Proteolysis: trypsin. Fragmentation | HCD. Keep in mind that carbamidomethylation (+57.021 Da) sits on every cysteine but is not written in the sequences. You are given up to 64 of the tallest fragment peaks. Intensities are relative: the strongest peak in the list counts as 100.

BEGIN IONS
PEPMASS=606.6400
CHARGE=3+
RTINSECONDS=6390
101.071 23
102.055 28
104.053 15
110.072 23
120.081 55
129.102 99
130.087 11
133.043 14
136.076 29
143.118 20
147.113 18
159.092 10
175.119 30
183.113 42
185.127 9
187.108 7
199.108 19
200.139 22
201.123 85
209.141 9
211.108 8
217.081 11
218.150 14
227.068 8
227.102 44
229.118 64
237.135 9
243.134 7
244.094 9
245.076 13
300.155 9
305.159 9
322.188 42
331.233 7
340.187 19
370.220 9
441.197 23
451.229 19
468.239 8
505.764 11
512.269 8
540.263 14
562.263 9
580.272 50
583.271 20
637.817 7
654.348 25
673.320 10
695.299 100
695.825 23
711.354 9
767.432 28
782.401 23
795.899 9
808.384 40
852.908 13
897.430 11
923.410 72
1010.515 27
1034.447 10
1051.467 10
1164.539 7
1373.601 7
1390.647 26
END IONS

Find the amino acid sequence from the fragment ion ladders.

The precursor at m/z 606.6400 with charge 3+ has a neutral mass of 1816.898 Da.

y series | from C-terminus | start H2O + H+ (19.018):
y1 175.119: +156.101 = R
y2 322.188: +147.069 = F
y3 451.229: +129.041 = E
y4 580.272: +129.043 = E
y5 695.299: +115.027 = D
y6 808.384: +113.085 = L/I
y7 923.410: +115.026 = D
y8 1051.467: +128.057 = Q
y? 1390.647: +339.180 = a gap, left open
Beyond the last y ion, up to the whole peptide (MH+): 427.26 = a gap, left open

Reading the b ions from the N-terminus, with a proton (1.007) as the start:
b2 229.118: +228.111 = tentatively D + L/I, or E + V, or M + P, order unknown
b3 300.155: +71.037 = A
b? 654.348: +354.193 = a gap, left open
b? 767.432: +113.084 = L/I
b? 1010.515: +243.083 = tentatively D + Q, or E + N, or G + W, order unknown

The complement of y 1390.647 lies 128.11 from b 300.155: K
The complement of y 1390.647 lies 226.08 from b 654.348: tentatively E + P, order unknown

Reading, N- to C-terminus: <228.111>AK<226.08>LQDLDEEFR (unresolved stretches are given as masses). L = Leu or Ile.

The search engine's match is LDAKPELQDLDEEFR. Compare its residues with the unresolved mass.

Gap 228.111 -> LD (228.111)
Gap 226.08 -> PE (226.095)
Total: 1816.884 Da calculated, 1816.898 Da from the precursor.

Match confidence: very strong
Annotation: 175.119 y1+; 322.188 y2+; 451.229 y3+; 580.272 y4+; 695.299 y5+; 808.384 y6+; 923.410 y7+; 1051.467 y8+; 1390.647 y11+; 695.825 y11++; 852.908 y14++; 229.118 b2+; 300.155 b3+; 654.348 b6+; 767.432 b7+; 1010.515 b9+; 505.764 b9++; 305.159 y2-NH3+; 562.263 y4-H2O+; 1034.447 y8-NH3+; 211.108 b2-H2O+; 201.123 a2+; 199.108 internal PE-CO; 200.139 internal AK; 217.081 internal DE-CO; 227.068 internal DE-H2O; 227.102 internal PE; 243.134 internal EL; 244.094 internal QD; 245.076 internal DE; 340.187 internal PEL; 583.271 internal PELQD; 101.071 immonium Q; 102.055 immonium E; 120.081 immonium F